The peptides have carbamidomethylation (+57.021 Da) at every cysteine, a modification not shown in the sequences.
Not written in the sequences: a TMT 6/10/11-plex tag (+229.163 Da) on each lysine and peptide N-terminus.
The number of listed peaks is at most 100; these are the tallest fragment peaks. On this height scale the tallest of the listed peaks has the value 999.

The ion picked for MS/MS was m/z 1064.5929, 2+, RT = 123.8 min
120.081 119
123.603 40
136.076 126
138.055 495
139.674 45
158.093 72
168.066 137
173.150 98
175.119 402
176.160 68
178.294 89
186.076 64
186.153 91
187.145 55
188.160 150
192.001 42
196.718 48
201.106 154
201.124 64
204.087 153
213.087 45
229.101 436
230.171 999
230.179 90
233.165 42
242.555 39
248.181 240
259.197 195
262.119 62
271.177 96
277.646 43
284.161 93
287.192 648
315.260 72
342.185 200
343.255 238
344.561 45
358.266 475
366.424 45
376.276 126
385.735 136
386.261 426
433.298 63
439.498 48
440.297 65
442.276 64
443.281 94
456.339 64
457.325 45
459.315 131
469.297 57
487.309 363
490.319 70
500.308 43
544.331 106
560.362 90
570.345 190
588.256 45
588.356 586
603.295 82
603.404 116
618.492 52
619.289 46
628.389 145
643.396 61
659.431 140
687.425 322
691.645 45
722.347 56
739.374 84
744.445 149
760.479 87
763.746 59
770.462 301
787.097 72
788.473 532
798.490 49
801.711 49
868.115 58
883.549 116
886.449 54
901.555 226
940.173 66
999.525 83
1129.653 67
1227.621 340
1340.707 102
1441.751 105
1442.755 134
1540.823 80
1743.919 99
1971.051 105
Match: GVTTVTLPMIFNSSYLR
Match confidence: very strong, 99%
Mods: only the fixed ones
Precursor mass error: +5.2 ppm
Intensity explained: 65%
Bonds covered: 11 of 16
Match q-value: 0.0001
Species: Mus musculus
Precursor neutral mass: 2127.171 Da
Stretches of unproven order: P8-M9, N12-L16
Labelled peaks:
mz,ion
175.119,y1
739.374,y6
886.449,y7
999.525,y8
1227.621,y10
1340.707,y11
1441.751,y12
1540.823,y13
287.192,b1
386.261,b2
487.309,b3
588.356,b4
687.425,b5
788.473,b6
901.555,b7
1129.653,b9
158.093,y1-NH3
271.177,y2-NH3
722.347,y6-NH3
469.297,b3-H2O
570.345,b4-H2O
770.462,b6-H2O
883.549,b7-H2O
259.197,a1
358.266,a2
459.315,a3
560.362,a4
659.431,a5
760.479,a6
201.106,int(PM-CO)
201.124,int(VT)
229.101,int(PM)
262.119,int(FN)
342.185,int(LPM)
603.295,int(PMIFN)
120.081,immonium F
136.076,immonium Y
230.171,tag ion
1442.755,y12 isotope

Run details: The sample originates from Mus musculus. Experimental condition: material: spinal cord, Triton X-100 insoluble fraction; extract: 0.5% Triton X-100 insoluble fraction. Digest: trypsin. Analysis was carried out on Orbitrap Fusion Lumos.